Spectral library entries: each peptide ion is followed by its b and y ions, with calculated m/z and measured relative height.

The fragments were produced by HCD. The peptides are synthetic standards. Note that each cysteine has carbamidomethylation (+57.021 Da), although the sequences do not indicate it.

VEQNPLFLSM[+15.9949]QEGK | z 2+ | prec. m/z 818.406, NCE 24
147.113; 2.67 y1
204.134; 16.26 y2
229.118; 22.42 b2
333.177; 6.73 y3
357.177; 36.50 b3
461.235; 8.40 y4
471.220; 52.34 b4
534.773; 0.39 y9 2+
568.273; 5.96 b5
583.300; 22.00 y10 2+
608.271; 11.35 y5
640.321; 9.61 y11 2+
681.357; 11.53 b6
695.303; 57.52 y6
704.350; 33.06 y12 2+
768.872; 4.64 y13 2+
808.387; 54.20 y7
828.425; 11.90 b7
941.509; 11.15 b8
955.455; 41.33 y8
1028.541; 1.47 b9
1068.539; 9.54 y9
1165.592; 100.00 y10
1175.577; 1.07 b10
1279.635; 26.20 y11
1303.635; 1.03 b11
1407.694; 5.46 y12
1432.678; 2.55 b12
1489.699; 0.50 b13
1536.736; 0.28 y13

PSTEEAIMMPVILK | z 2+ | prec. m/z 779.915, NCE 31
147.113; 20.58 y1
185.092; 27.69 b2
260.197; 37.96 y2
286.140; 15.98 b3
373.281; 26.76 y3
415.182; 32.57 b4
472.349; 3.70 y4
544.225; 30.00 b5
569.402; 100.00 y5
615.262; 53.42 b6
700.443; 42.02 y6
728.346; 25.81 b7
831.483; 85.64 y7
859.387; 27.93 b8
944.567; 55.32 y8
990.427; 23.34 b9
1015.604; 59.38 y9
1087.480; 1.61 b10
1144.647; 41.77 y10
1186.548; 11.16 b11
1273.689; 19.14 y11
1299.632; 1.59 b12
1374.737; 19.38 y12
1461.769; 16.97 y13

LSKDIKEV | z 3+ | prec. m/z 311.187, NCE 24
118.086; 9.01 y1
201.123; 2.62 b2
222.626; 1.39 b4 2+
247.129; 1.87 y2
329.218; 1.92 b3
343.216; 2.51 b6 2+
366.219; 8.81 y6 2+
375.224; 14.53 y3
407.737; 4.29 b7 2+
409.735; 100.00 y7 2+
444.245; 11.95 b4
488.308; 7.83 y4
557.329; 5.33 b5
603.335; 32.32 y5

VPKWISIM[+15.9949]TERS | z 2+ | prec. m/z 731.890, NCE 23
197.128; 23.25 b2
325.223; 39.60 b3
511.303; 36.52 b4
624.387; 26.44 b5
633.829; 82.13 y10 2+
679.368; 46.80 b11 2+
682.356; 100.00 y11 2+
839.393; 35.18 y7
952.477; 36.62 y8
1138.556; 52.69 y9
1266.651; 18.29 y10

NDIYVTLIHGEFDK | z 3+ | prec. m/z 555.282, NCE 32
147.113; 15.22 y1
230.077; 100.00 b2
262.140; 10.08 y2
298.140; 9.47 y5 2+
343.161; 47.41 b3
366.669; 17.07 y6 2+
409.208; 11.17 y3
423.211; 16.03 y7 2+
479.753; 15.99 y8 2+
506.225; 1.48 b4
530.277; 73.14 y9 2+
538.251; 5.59 y4
579.811; 49.32 y10 2+
595.272; 50.05 y5
661.343; 54.98 y11 2+
706.341; 0.80 b6
717.885; 9.75 y12 2+
732.331; 76.51 y6
775.398; 3.23 y13 2+
845.415; 44.29 y7
958.499; 22.40 y8
1059.547; 61.47 y9
1158.615; 17.52 y10
1321.679; 2.34 y11

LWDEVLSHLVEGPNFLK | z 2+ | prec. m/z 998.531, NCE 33
147.113; 28.22 y1
260.197; 28.08 y2
300.171; 48.97 b2
407.265; 18.70 y3
415.198; 47.83 b3
521.308; 5.53 y4
544.240; 64.89 b4
577.322; 11.66 y10 2+
618.361; 25.93 y5
620.838; 10.63 y11 2+
643.309; 37.08 b5
675.382; 100.00 y6
677.380; 13.73 y12 2+
726.914; 12.99 y13 2+
738.380; 3.17 b13 2+
756.393; 11.84 b6
791.435; 27.08 y14 2+
795.402; 7.59 b14 2+
804.425; 70.51 y7
843.425; 10.69 b7
848.949; 41.11 y15 2+
868.936; 16.86 b15 2+
903.493; 63.04 y8
925.478; 2.82 b16 2+
941.989; 17.91 y16 2+
980.484; 34.84 b8
1016.578; 61.13 y9
1093.568; 48.78 b9
1153.636; 72.36 y10
1192.636; 51.42 b10
1240.668; 98.49 y11
1321.679; 50.59 b11
1353.753; 77.20 y12
1378.700; 18.42 b12
1452.821; 19.87 y13
1581.864; 4.74 y14
1589.796; 9.80 b14
1696.891; 21.35 y15
1736.864; 7.76 b15

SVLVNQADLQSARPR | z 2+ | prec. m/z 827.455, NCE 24
175.119; 36.43 y1
187.108; 26.44 b2
272.172; 99.85 y2
300.192; 100.00 b3
399.260; 31.08 b4
414.246; 62.55 y7 2+
499.310; 27.34 y4
513.303; 29.47 b5
571.307; 24.77 y10 2+
586.342; 26.64 y5
628.329; 38.53 y11 2+
677.863; 46.73 y12 2+
734.405; 29.93 y13 2+
942.512; 25.59 y8
1013.549; 31.45 y9
1255.650; 42.60 y11
1382.739; 73.39 b13

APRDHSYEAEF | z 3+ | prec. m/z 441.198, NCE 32
166.086; 97.66 y1
289.146; 9.99 b5 2+
332.662; 39.11 b6 2+
414.193; 33.76 b7 2+
440.225; 7.04 b4
478.715; 100.00 b8 2+
514.233; 55.08 b9 2+
577.284; 21.69 b5
578.755; 4.40 b10 2+
664.316; 27.73 b6
827.379; 8.34 b7
956.422; 11.47 b8
1027.459; 5.36 b9

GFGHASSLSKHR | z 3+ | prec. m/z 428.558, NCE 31
156.593; 20.04 y2 2+
175.119; 54.74 y1
205.097; 18.90 b2
220.640; 4.82 y3 2+
264.156; 20.72 y4 2+
312.178; 51.37 y2
364.214; 8.47 y6 2+
407.730; 10.61 y7 2+
440.273; 32.93 y3
443.249; 42.41 y8 2+
470.215; 6.55 b5
511.778; 25.29 y9 2+
527.305; 100.00 y4
540.289; 80.03 y10 2+
644.279; 28.91 b7
727.421; 7.60 y6
814.453; 40.82 y7
885.490; 58.15 y8

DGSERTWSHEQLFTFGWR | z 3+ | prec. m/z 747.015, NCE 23
175.119; 13.81 y1
418.220; 11.42 y3
528.728; 28.62 b9 2+
565.288; 12.71 y4
592.298; 9.04 y9 2+
593.250; 73.88 b10 2+
657.279; 100.00 b11 2+
660.828; 23.69 y10 2+
666.336; 37.31 y5
713.821; 81.92 b12 2+
787.355; 28.70 b13 2+
813.404; 65.34 y6
837.879; 7.40 b14 2+
926.488; 37.78 y7
939.924; 13.12 b16 2+
1054.547; 34.76 y8
1056.449; 12.44 b9
1183.589; 17.06 y9

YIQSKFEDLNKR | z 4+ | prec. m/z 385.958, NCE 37
175.119; 78.32 y1
209.132; 4.58 y3 2+
265.674; 12.55 y4 2+
277.155; 3.93 b2
303.214; 40.77 y2
323.188; 5.54 y5 2+
405.213; 5.00 b3
417.257; 83.25 y3
461.243; 14.39 y7 2+
492.245; 3.70 b4
525.291; 13.33 y8 2+
530.341; 65.09 y4
568.807; 6.63 y9 2+
645.368; 59.57 y5
774.410; 63.67 y6
921.479; 100.00 y7
1049.574; 10.27 y8
1136.606; 4.06 y9

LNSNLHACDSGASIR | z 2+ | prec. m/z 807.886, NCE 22
175.119; 51.32 y1
542.293; 32.01 b5
590.326; 57.03 y6
593.785; 61.87 y11 2+
650.807; 50.00 y12 2+
679.352; 58.40 b6
694.323; 57.28 y13 2+
750.389; 53.42 b7
751.344; 39.36 y14 2+
865.383; 49.49 y8
936.420; 100.00 y9
1025.447; 71.88 b9
1073.479; 75.54 y10
1186.563; 67.43 y11